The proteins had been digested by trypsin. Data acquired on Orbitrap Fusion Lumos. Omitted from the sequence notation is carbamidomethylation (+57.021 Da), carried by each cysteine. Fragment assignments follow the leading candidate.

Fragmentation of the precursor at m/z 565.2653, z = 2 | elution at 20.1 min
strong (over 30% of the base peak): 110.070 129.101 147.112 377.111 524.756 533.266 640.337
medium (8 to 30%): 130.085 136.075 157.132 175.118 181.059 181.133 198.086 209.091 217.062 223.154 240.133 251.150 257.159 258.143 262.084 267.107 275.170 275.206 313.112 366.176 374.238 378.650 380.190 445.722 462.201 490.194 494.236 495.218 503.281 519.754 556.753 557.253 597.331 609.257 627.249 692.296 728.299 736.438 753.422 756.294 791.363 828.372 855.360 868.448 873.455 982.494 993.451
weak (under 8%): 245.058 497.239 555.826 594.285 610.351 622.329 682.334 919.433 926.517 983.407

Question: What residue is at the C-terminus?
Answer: Residue: lysine (K).

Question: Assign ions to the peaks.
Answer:
  147.112 y1 +K
  275.170 y2 +Q
  374.238 y3 +V
  503.281 y4 +E
  640.337 y5 +H
  753.422 y6 +L
  868.448 y7 +D
  982.494 y8 +N
  262.084 b2 +M[Oxidation]N
  377.111 b3 +D
  490.194 b4 +L
  627.249 b5 +H
  756.294 b6 +E
  378.650 b6++
  855.360 b7 +V
  129.101 y1-H2O
  130.085 y1-NH3
  257.159 y2-H2O
  258.143 y2-NH3
  622.329 y5-H2O
  198.086 b2-CH4SO
  245.058 b2-NH3
  313.112 b3-CH4SO
  692.296 b6-CH4SO
  791.363 b7-CH4SO
  462.201 a4
  728.299 a6
  533.266 prec-CH4SO++
  556.753 prec-NH3++
  223.154 internal LH-CO
  251.150 internal LH
  267.107 internal HE
  366.176 internal DLH
  380.190 internal LHE
  494.236 internal HEVQ
  495.218 internal DLHE
  110.070 imm(H)
  557.253 prec-NH3++ isotope

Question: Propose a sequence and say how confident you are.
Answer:
* M[Oxidation]NDLHEVQK: 99%

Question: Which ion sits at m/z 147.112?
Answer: The identity of the m/z 147.112 peak is y1: the last residue (K), charge 1+.

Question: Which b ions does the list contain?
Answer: b2, b3, b4, b5, b6 and b7.

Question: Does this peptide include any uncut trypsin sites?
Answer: No, none.

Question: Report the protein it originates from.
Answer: Uncharacterized protein (Fjoh_2866, A5FFY9), residues 434 to 442.